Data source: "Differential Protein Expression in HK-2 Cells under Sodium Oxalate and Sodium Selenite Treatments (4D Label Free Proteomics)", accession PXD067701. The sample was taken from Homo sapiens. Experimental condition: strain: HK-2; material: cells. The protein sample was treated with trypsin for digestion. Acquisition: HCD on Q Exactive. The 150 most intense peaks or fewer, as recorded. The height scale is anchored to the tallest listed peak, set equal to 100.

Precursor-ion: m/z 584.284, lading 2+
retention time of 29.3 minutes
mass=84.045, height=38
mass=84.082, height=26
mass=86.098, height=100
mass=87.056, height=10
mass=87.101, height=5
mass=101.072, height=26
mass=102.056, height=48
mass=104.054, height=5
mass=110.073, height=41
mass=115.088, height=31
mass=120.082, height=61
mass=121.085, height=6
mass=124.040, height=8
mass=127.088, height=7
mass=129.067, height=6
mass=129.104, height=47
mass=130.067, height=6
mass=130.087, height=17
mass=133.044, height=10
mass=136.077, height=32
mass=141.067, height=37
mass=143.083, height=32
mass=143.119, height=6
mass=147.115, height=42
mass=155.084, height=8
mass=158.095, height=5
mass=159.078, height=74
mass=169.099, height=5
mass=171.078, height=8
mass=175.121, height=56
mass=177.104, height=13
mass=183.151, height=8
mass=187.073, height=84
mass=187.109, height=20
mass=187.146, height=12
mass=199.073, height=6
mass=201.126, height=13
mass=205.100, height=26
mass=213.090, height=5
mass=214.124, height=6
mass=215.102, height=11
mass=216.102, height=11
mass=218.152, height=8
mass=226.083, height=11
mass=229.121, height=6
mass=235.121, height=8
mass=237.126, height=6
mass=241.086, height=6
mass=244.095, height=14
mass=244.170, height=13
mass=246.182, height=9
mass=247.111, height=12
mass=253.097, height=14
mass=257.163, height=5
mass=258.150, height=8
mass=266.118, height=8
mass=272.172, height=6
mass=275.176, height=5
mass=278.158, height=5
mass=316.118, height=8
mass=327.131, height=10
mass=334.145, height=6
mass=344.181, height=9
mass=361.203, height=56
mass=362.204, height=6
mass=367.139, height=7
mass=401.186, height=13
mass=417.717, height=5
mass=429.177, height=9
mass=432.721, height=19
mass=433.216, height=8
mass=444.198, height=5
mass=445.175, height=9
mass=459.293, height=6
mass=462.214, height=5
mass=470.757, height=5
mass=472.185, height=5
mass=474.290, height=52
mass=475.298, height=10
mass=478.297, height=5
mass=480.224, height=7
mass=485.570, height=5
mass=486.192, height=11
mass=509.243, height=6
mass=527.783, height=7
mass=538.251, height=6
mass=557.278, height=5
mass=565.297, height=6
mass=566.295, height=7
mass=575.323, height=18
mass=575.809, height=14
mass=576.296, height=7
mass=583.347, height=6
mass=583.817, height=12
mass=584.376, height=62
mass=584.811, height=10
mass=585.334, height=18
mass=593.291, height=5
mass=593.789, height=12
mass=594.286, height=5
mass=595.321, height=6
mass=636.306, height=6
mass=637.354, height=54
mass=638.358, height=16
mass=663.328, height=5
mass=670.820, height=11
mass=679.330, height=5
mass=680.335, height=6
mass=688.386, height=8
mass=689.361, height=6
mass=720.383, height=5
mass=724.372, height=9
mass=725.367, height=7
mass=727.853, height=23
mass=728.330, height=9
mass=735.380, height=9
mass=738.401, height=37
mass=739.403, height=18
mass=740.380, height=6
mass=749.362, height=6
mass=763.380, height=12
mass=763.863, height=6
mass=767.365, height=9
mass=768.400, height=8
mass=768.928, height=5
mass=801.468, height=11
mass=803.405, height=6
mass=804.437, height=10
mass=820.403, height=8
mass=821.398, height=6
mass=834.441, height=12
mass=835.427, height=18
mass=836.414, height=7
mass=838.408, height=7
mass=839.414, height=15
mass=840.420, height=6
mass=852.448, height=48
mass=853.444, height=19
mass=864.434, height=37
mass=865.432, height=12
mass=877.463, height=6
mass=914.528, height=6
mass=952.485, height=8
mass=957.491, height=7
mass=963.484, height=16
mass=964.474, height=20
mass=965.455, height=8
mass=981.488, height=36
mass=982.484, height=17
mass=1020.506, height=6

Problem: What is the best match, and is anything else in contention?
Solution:
#1 GEENTYLWR (prob. 0.99)

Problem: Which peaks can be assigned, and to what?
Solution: 175.121 y1 | 361.203 y2 | 474.290 y3 | 637.354 y4 | 738.401 y5 | 852.448 y6 | 981.488 y7 | 187.073 b2 | 316.118 b3 | 158.095 y1-NH3 | 834.441 y6-H2O | 835.427 y6-NH3 | 963.484 y7-H2O | 159.078 a2 | 84.045 Imm-E-H2O | 86.098 Imm-L/I | 87.056 Imm-N | 102.056 Imm-E | 136.077 Imm-Y | 87.101 Imm-L/I 13C | 362.204 y2 13C | 475.298 y3 13C | 638.358 y4 13C | 739.403 y5 13C | 853.444 y6 13C | 982.484 y7 13C

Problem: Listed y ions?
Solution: y1, y2, y3, y4, y5, y6 and y7.